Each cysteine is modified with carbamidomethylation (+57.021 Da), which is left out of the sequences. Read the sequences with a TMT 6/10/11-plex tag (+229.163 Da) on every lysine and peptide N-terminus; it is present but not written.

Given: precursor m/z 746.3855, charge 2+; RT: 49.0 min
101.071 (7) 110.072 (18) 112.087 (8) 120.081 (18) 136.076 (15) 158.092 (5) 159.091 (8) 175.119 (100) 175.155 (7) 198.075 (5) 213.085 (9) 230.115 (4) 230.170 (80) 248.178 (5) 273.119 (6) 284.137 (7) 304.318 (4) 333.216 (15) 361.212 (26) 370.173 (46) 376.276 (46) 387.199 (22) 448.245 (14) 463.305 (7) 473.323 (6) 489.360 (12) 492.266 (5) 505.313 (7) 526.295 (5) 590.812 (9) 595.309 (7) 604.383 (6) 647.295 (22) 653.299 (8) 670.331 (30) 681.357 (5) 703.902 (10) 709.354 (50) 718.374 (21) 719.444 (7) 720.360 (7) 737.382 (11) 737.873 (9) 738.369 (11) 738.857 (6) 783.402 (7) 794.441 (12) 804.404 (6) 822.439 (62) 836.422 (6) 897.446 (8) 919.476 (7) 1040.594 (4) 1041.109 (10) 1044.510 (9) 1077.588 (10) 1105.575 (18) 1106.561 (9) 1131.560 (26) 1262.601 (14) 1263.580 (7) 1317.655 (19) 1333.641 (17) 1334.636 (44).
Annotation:
175.12,y1
387.20,y3
670.33,y5
783.40,y6
897.45,y7
1044.51,y8
1131.56,y9
361.21,b1
448.25,b2
595.31,b3
709.35,b4
822.44,b5
919.48,b6
1105.58,b7
1317.66,b9
158.09,y1-NH3
273.12,y2-NH3
370.17,y3-NH3
653.30,y5-NH3
333.22,a1
681.36,a4
794.44,a5
737.38,precursor-H2O++
737.87,precursor-NH3++
213.09,internal PD
284.14,internal PW
112.09,Imm-R-NH3
120.08,Imm-F
159.09,Imm-W
230.17,whole tag
738.37,precursor-NH3++ iso1
Proposed sequence: MSFNLPWPDR, probability 0.99
Modified residues: only the fixed ones; Molecular formula: C66[13C]4H103N16[15N]O17S; Theoretical neutral mass: 1490.7543 Da; Share of listed intensity explained: 65%; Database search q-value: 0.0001; Measured neutral mass: 1490.756 Da; Stretches of unproven order: P8-D9

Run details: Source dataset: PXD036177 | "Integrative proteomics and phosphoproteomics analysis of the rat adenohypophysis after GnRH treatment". Origin (species): Rattus norvegicus. Experimental condition: material: adenohypophysis; multiplexed conditions: negative control and GnRH (gonadorelin) treated. The peptides come from proteins digested with trypsin. Acquisition: HCD on Q Exactive HF.